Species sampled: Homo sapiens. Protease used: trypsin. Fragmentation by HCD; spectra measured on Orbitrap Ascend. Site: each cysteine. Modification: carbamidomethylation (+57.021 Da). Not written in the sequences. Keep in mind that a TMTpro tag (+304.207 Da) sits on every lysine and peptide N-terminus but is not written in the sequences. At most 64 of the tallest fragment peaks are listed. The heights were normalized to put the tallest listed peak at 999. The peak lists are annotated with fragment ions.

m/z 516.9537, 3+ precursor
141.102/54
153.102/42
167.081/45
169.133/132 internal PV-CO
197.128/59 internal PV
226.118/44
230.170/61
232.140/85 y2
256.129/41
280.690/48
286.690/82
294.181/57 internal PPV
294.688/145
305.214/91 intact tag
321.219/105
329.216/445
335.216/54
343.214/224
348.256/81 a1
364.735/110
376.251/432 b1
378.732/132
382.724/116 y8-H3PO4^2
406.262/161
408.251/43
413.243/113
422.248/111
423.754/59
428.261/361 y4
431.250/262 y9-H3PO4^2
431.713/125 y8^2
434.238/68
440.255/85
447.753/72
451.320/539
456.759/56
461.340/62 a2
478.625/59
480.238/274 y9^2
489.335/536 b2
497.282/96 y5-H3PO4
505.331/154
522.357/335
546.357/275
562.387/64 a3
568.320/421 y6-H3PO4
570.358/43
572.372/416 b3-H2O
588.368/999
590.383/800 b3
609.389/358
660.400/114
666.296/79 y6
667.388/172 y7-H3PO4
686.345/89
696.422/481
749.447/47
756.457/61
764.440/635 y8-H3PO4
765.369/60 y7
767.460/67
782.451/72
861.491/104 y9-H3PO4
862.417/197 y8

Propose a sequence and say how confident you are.
AITPPVAS(+79.97)PVGR
Chance of being right: 99%

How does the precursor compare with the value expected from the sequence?
By calculation the m/z is 516.9539, which means an error of -0.3 ppm.

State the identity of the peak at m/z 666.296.
m/z 666.296 corresponds to y6, i.e. the last 6 residues (ASPVGR), charge 1+.

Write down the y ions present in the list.
y2, y4, y6, y7, y8 and y9.